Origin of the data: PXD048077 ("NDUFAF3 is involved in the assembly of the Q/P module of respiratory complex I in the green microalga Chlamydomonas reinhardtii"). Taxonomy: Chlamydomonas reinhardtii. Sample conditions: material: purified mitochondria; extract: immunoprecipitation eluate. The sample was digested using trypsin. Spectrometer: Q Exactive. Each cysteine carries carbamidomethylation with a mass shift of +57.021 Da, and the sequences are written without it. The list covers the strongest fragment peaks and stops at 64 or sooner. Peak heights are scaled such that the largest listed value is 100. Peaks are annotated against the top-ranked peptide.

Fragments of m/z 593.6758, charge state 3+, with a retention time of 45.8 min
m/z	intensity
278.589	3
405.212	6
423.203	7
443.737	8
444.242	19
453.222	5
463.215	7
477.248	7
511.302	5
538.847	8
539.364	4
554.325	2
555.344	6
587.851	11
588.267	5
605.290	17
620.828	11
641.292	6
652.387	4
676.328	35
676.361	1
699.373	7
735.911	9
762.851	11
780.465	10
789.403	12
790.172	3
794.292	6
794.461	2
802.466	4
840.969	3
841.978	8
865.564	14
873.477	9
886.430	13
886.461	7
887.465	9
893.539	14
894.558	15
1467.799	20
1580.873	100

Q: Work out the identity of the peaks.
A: y15 (1580.87), y6 (676.33), y14 (1467.80), y5 (605.29), b9 (893.54), a9 (865.56), y7 (789.40), y12^2+ (620.83), b8 (780.47), y8^2+ (443.74), y8 (886.46), y3 (405.21), y5-NH3 (588.27), b5 (539.36), b13^2+ (652.39)

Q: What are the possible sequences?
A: VVLARPGSLPLAEAETR (0.99)

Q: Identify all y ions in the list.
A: y3, y5, y6, y7, y8, y12, y14 and y15.

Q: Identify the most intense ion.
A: The peak at m/z 1580.873 comes from y15, that is, the last 15 residues (LARPGSLPLAEAETR), charge 1+.

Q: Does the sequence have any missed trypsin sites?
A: Zero missed sites.

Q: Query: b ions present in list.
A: b5, b8, b9 and b13.